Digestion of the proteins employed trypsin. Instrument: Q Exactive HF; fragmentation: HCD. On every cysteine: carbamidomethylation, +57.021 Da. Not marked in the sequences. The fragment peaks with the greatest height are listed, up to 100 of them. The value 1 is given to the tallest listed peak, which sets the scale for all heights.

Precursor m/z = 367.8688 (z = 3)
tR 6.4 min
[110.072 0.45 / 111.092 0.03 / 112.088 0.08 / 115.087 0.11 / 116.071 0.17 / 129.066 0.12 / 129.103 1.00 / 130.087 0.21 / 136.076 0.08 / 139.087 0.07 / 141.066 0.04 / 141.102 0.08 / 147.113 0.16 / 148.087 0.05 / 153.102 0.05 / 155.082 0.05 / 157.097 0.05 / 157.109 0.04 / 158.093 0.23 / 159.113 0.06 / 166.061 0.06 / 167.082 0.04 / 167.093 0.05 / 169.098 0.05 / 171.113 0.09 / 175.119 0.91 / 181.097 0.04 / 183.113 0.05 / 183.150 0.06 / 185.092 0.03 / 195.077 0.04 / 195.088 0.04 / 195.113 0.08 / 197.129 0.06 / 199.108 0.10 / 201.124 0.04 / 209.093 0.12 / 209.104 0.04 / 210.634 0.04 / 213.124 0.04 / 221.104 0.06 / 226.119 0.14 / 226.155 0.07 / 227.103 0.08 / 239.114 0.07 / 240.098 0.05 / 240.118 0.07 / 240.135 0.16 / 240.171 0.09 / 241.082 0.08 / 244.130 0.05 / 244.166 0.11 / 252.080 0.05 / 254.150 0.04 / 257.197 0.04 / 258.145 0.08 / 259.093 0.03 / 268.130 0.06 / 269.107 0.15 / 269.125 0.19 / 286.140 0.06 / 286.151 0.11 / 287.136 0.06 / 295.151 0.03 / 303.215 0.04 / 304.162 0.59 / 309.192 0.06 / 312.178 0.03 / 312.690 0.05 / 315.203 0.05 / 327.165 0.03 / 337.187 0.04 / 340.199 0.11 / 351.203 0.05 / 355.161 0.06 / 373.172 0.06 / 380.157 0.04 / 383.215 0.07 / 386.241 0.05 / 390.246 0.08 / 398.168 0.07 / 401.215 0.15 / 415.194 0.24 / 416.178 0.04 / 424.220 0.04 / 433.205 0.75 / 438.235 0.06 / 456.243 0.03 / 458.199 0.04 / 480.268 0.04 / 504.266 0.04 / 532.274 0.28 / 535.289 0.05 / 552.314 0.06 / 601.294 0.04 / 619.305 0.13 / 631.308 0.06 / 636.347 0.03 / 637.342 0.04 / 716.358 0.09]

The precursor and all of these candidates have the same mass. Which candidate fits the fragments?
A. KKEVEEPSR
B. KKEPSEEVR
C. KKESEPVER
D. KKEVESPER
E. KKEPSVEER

Choose E, KKEPSVEER.

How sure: 99%
Identified fragments: 129.103 is b2^2+, 175.119 is y1, 433.205 is y3, 304.162 is y2, 532.274 is y4, 415.194 is y3-H2O, 158.093 is y1-NH3, 240.135 is internal-KE-H2O, 619.305 is y5, 209.093 is internal-EP-H2O, 286.151 is y2-H2O, 199.108 is internal-EP-CO, 240.171 is b2-NH3, 716.358 is y6, 258.145 is internal-KE, 112.088 is imm(R-NH3), 227.103 is internal-EP, 241.082 is internal-EE-H2O, 287.136 is y2-NH3, 552.314 is b5-H2O, 157.097 is internal-PS-CO, 386.241 is b3, 167.082 is internal-PS-H2O, 416.178 is y3-NH3, 601.294 is y5-H2O, 257.197 is b2, 157.109 is y1-H2O, 259.093 is internal-EE, 185.092 is internal-PS